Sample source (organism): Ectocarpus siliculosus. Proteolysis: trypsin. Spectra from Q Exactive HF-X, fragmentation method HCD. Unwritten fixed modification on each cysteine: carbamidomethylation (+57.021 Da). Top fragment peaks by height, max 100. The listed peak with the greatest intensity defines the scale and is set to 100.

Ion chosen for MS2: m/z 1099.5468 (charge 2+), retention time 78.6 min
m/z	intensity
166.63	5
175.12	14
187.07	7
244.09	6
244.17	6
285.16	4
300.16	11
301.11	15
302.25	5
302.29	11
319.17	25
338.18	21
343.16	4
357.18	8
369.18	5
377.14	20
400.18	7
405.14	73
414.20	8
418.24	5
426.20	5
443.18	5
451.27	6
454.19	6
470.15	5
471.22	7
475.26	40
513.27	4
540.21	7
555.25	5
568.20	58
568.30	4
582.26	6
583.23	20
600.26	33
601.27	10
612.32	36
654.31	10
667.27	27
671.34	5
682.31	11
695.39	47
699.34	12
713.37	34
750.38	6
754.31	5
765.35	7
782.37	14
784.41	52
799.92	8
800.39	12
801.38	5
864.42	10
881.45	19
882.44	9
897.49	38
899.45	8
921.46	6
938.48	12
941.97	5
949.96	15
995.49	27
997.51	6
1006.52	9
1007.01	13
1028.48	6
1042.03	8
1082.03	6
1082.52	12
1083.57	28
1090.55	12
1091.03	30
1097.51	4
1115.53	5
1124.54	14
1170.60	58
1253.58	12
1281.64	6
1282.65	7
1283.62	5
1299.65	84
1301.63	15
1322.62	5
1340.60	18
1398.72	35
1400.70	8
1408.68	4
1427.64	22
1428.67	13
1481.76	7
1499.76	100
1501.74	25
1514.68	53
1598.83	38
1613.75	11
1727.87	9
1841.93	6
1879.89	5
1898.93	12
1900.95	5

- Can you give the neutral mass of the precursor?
  2197.079 Da, where the mass equals 2 times (m/z − 1.00728).

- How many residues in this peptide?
  21 residues in total.

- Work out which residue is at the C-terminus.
  Arginine [R].

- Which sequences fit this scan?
  * DAIGNEVTVESWLATHGVGSR - 99%

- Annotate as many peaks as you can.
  [(175.12, "y1"), (187.07, "b2"), (244.09, "int(NE)"), (285.16, "int(IGN)"), (300.16, "b3"), (301.11, "int(GNE)"), (319.17, "y3"), (343.16, "int(NEV)"), (357.18, "b4"), (400.18, "int(GNEV)"), (414.20, "int(IGNE)"), (418.24, "y4"), (454.19, "b5-17"), (471.22, "b5"), (475.26, "y5"), (582.26, "b6-18"), (583.23, "b6-17"), (600.26, "b6"), (612.32, "y6"), (671.34, "a7"), (682.31, "b7-17"), (699.34, "b7"), (713.37, "y7"), (750.38, "y14^2+"), (782.37, "b8-18"), (784.41, "y8"), (799.92, "y15^2+"), (881.45, "b9-18"), (897.49, "y9"), (899.45, "b9"), (921.46, "y17^2+"), (949.96, "y18^2+"), (997.51, "y19-18^2+"), (1006.52, "y19^2+"), (1028.48, "b10"), (1042.03, "y20^2+"), (1083.57, "y10"), (1090.55, "p-18^2+"), (1091.03, "p-17^2+"), (1097.51, "b11-18"), (1115.53, "b11"), (1170.60, "y11"), (1281.64, "y12-18"), (1282.65, "y12-18 isotope"), (1299.65, "y12"), (1398.72, "y13"), (1481.76, "y14-18"), (1499.76, "y14"), (1598.83, "y15"), (1727.87, "y16"), (1841.93, "y17"), (1879.89, "b18"), (1898.93, "y18")]

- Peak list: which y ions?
  y1, y3, y4, y5, y6, y7, y8, y9, y10, y11, y12, y13, y14, y15, y16, y17, y18, y19 and y20.

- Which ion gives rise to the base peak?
  Ion y14 is the peak at m/z 1499.76: the last 14 residues (TVESWLATHGVGSR), charge 1+.

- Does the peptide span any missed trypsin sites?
  The peptide contains none.

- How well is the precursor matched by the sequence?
  Expected m/z 1099.5455; deviation +1.2 ppm.